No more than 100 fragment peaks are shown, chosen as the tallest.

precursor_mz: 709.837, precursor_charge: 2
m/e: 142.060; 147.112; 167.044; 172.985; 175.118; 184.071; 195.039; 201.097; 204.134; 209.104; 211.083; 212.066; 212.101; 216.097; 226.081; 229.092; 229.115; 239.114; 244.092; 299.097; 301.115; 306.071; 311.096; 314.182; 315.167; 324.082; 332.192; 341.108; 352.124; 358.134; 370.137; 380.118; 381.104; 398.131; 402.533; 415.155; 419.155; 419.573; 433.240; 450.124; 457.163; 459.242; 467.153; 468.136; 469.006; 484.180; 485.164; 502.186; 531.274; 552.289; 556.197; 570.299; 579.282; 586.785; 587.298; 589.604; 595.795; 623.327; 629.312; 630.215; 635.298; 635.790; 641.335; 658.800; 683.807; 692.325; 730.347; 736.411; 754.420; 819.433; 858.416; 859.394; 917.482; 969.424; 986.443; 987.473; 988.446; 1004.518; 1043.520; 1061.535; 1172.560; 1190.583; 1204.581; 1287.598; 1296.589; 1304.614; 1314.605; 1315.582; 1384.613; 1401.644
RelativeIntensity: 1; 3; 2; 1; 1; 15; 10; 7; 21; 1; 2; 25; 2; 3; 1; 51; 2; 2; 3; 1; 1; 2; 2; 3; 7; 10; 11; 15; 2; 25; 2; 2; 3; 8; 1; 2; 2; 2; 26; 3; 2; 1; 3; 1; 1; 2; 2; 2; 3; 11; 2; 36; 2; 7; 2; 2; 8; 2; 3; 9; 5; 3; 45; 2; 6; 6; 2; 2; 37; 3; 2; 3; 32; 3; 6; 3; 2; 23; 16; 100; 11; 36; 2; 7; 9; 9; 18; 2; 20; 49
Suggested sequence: NNEGSYLAHTQGK (almost certain)
PTMs: none; Chemical formula: C59H91N19O22; Monoisotopic mass: 1417.6586 Da; Intensity explained: 73%; Source protein: Splicing factor 3A subunit 2 (SF3A2, Q15428); Position in protein: 64-76; Taxon: Homo sapiens; Precursor neutral mass: 1417.659 Da; Specificity: one end was not made by the enzyme; Order taken from the database: none
Assignments:
mz,ion
147.112,y1
201.097,a2
204.134,y2
209.104,int. AH
211.083,b2-H2O
212.066,b2-NH3
216.097,int. NE-CO
226.081,int. NE-H2O
229.092,b2
239.114,int. HT
244.092,int. NE
301.115,int. NEG
314.182,y3-H2O
315.167,y3-NH3
332.192,y3
341.108,b3-NH3
358.134,b3
398.131,b4-NH3
415.155,b4
433.240,y4
459.242,y8++
484.180,b5-H2O
485.164,b5-NH3
502.186,b5
531.274,y10++
552.289,y5-H2O
570.299,y5
586.785,y11-H2O++
595.795,y11++
623.327,y6-H2O
641.335,y6
736.411,y7-H2O
754.420,y7
917.482,y8
986.443,b9
987.473,y9-NH3
1004.518,y9
1043.520,y10-H2O
1061.535,y10
1172.560,y11-H2O
1190.583,y11
1287.598,y12-NH3
1304.614,y12

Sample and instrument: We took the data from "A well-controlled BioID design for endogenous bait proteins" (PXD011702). Organism(s): Homo sapiens. Recorded for this sample: strain: HCT116; material: cells; treatment: doxorubicin and biotin; dose: doxorubicin 1 µM; biotin 50 µM; time: 24 h; medium: McCoy's 5A with dialyzed FBS; extract: streptavidin enrichment of biotinylated proteins. Cleavage enzyme: trypsin. Data acquired on Q Exactive. Peaks come from MaxQuant's processed lists, in which most multiply charged fragments are given as 1+.